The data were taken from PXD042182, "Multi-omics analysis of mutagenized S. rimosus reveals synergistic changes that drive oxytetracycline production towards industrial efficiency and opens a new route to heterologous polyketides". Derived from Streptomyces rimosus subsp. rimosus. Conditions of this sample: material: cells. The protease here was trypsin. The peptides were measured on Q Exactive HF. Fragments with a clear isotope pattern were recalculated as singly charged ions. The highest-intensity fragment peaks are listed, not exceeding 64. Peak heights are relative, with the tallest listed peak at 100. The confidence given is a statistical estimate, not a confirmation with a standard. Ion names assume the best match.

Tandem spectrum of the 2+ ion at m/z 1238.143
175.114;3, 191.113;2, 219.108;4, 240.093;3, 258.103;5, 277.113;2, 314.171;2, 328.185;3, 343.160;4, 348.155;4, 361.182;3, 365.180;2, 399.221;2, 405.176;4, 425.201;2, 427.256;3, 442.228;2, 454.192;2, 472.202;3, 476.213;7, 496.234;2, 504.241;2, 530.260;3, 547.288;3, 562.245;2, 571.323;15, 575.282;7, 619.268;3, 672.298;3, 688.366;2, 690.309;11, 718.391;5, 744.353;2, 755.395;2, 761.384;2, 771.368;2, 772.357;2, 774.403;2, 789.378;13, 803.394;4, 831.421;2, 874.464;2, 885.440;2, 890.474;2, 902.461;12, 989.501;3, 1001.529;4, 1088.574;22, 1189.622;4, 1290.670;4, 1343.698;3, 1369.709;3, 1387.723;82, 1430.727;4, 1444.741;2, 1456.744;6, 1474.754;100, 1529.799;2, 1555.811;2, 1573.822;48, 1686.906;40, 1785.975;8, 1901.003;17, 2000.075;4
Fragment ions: y14 = 1474.75, b13 = 1387.72, y15 = 1573.82, y16 = 1686.91, y18 = 1901.00, y5 = 571.32, b7 = 789.38, b8 = 902.46, b6 = 690.31, y17 = 1785.98, b4 = 476.21, b5 = 575.28, y14-H2O = 1456.74, y6 = 718.39, b9 = 1001.53, int(FEQ) = 405.18, y11 = 1189.62, y12 = 1290.67, b3 = 348.16, y19 = 2000.08, int(QVD) = 343.16, b6-H2O = 672.30, b13-H2O = 1369.71, y3 = 361.18, int(VDVL) = 427.26, a5 = 547.29, int(EQVD) = 472.20, int(DVL) = 328.19, a7 = 761.38, b8-NH3 = 885.44, y15-H2O = 1555.81, int(VDV) = 314.17, b7-H2O = 771.37, a8 = 874.46, int(QVDV) = 442.23, b7-NH3 = 772.36, y8 = 890.47
Ranked matches:
* AFEQVDVLVSPTTPTTAFPIGER 0.99
Monoisotopic mass: 2474.2693 Da
Matched intensity: 83%
Bond coverage: 14 of 22
Organism: Streptomyces rimosus
Residues the ladder does not order: A1-E3, S10-P11, P14-T15, T16-A17, P19-I20, G21-R23